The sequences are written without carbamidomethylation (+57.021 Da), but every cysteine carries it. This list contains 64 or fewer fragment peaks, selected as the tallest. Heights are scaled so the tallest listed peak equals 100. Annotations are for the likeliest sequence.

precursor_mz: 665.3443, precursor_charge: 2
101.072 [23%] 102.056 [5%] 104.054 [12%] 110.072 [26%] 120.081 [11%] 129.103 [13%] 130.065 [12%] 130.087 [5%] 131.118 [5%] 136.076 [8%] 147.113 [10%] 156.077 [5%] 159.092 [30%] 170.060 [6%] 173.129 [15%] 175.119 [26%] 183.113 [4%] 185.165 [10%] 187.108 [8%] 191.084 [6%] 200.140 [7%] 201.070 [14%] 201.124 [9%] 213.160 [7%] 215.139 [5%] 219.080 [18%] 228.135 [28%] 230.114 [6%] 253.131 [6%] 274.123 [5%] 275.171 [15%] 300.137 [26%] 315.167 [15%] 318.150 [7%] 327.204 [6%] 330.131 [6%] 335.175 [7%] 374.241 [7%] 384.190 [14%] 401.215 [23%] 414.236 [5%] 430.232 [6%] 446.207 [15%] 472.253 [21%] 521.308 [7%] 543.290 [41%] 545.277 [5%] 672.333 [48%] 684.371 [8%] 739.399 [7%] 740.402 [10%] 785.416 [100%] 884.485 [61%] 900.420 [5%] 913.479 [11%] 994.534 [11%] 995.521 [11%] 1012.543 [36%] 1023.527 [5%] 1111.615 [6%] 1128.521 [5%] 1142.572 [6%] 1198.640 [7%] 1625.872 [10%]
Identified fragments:
y1 175.12
y3 401.22
y4 472.25
y5 543.29
y6 672.33
y7 785.42
y8 884.49
y9 1012.54
y10 1111.62
y11 1198.64
b2 219.08
b3 318.15
b4 446.21
b5 545.28
y3-NH3 384.19
y9-H2O 994.53
y9-NH3 995.52
b2-H2O 201.07
b3-H2O 300.14
a2 191.08
VL-CO internal 185.17
SV internal 187.11
VQ-CO internal 200.14
VL internal 213.16
VQ internal 228.14
SVQ internal 315.17
VQV internal 327.20
SVQV internal 414.24
imm Q 101.07
imm E 102.06
imm M 104.05
Peptide call: MSVQVLEAAPER
P(correct): 99%
Mods: none; Matched intensity: 68%; Bonds covered: 10 of 11; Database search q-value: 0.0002; Protein's organism: Streptomyces rimosus; Order not fixed by the main ion series: P10-E11

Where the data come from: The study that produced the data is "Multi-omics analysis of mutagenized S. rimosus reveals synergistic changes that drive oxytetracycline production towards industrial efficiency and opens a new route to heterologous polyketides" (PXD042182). In terms of species, the sample is from Streptomyces rimosus subsp. rimosus. Sample details: material: cells. Digestion of the proteins employed trypsin. Instrument used: Q Exactive HF. The software merged each recognised isotope cluster into one peak at charge 1.